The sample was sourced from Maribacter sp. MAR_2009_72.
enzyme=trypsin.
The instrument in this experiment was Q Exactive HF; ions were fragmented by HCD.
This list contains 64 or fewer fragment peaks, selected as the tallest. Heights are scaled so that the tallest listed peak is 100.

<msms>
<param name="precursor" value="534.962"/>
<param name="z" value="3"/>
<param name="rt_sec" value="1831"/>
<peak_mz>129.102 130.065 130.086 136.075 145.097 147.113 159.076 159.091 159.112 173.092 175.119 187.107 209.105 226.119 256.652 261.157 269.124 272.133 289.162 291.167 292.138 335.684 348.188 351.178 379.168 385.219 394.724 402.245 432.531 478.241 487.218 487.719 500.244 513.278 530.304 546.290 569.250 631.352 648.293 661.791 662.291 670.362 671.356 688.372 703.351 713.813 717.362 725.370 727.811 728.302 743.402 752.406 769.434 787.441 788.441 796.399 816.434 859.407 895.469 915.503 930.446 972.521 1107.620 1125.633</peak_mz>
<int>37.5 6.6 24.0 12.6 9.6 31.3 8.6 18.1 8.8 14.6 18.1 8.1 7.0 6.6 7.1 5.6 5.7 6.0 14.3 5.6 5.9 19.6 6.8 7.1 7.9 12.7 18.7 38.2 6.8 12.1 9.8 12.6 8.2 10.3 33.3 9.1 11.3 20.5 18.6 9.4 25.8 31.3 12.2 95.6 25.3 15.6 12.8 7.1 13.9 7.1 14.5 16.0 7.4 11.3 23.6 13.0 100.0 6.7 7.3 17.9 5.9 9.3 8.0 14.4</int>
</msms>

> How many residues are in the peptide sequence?
16 residues long.

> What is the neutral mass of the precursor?
1601.864 Da [(m/z − 1.00728) × 3].

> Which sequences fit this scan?
* VSGPHPAGLVGTQINR [99%]

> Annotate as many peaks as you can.
GT internal 159.08; a2 159.11; y1 175.12; b2 187.11; b3-H2O 226.12; y2-NH3 272.13; y2 289.16; GPH internal 292.14; y6-H2O^2 335.68; y3-NH3 385.22; y3 402.25; b5 478.24; y4-NH3 513.28; y4 530.30; y5 631.35; y6-H2O 670.36; y6 688.37; b8 703.35; y15-H2O^2 743.40; y15^2 752.41; y7-H2O 769.43; y7 787.44; a9 788.44; b9 816.43; b10 915.50; b11 972.52; y11-H2O 1107.62; y11 1125.63

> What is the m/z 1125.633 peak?
The ion observed at m/z 1125.633 is y11. It represents the last 11 residues (PAGLVGTQINR), charge 1+.

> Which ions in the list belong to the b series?
b2, b5, b8, b9, b10 and b11.

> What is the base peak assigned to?
m/z: 816.434 | Ion: b9 | Description: the first 9 residues (VSGPHPAGL), charge 1+

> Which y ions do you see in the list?
y1, y2, y3, y4, y5, y6, y7, y11 and y15.